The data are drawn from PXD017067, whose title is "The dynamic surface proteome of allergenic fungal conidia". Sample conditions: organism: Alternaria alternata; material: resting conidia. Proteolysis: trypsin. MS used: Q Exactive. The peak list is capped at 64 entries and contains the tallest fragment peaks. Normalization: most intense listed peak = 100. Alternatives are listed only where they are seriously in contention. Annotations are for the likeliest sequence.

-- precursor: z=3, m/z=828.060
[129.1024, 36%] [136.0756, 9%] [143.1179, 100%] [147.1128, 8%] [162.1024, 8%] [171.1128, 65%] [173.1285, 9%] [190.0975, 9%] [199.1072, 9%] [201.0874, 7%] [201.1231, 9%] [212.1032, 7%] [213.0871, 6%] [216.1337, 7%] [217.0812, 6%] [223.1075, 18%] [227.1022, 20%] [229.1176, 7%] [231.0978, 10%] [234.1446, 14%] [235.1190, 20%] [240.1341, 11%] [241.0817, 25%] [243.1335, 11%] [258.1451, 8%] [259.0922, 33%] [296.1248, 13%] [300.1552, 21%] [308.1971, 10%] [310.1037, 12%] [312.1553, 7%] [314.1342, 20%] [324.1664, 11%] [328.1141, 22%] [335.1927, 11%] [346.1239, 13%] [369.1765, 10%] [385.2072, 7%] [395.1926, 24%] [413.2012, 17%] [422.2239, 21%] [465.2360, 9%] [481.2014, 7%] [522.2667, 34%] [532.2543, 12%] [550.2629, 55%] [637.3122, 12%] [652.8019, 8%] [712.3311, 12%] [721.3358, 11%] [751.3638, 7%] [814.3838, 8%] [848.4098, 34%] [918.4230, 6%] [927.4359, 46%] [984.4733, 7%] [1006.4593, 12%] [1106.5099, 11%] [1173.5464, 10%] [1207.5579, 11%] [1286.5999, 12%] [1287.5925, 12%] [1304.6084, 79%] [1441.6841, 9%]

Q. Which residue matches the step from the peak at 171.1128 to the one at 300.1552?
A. A residue mass of 129.0426, that of glutamate (E), matches the observed gap of 129.0424.

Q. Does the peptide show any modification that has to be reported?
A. No, nothing to report.

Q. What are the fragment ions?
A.
ion	m/z
y1	147.1128
y2	234.1446
y3	335.1927
y4	422.2239
y6	637.3122
y7	751.3638
y8	848.4098
y11	1106.5099
y12	1207.5579
y13	1304.6084
y13^2+	652.8019
y14^2+	721.3358
y16^2+	814.3838
y18^2+	927.4359
b2	171.1128
b3	300.1552
y1-18	129.1024
y2-18	216.1337
y13-18	1286.5999
y13-17	1287.5925
y14-18^2+	712.3311
y18-18^2+	918.4230
a2	143.1179
internal-SL-28	173.1285
internal-PT	199.1072
internal-SL	201.1231
internal-NP	212.1032
internal-ES	217.0812
internal-PE	227.1022
internal-EE-28	231.0978
internal-HP	235.1190
internal-EE-18	241.0817
internal-LE	243.1335
internal-EE	259.0922
internal-PES-18	296.1248
internal-PES	314.1342
internal-SVH	324.1664
internal-EES-18	328.1141
internal-EES	346.1239
internal-PESV	413.2012
internal-PESVH	550.2629

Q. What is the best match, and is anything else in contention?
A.
1. GLEESLPESVHPTGSNPNSQSTSK, high, 99%

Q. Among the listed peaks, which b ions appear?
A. b2 and b3.

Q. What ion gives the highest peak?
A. m/z 143.1179 = a2; the first 2 residues (GL), charge 1+, minus CO.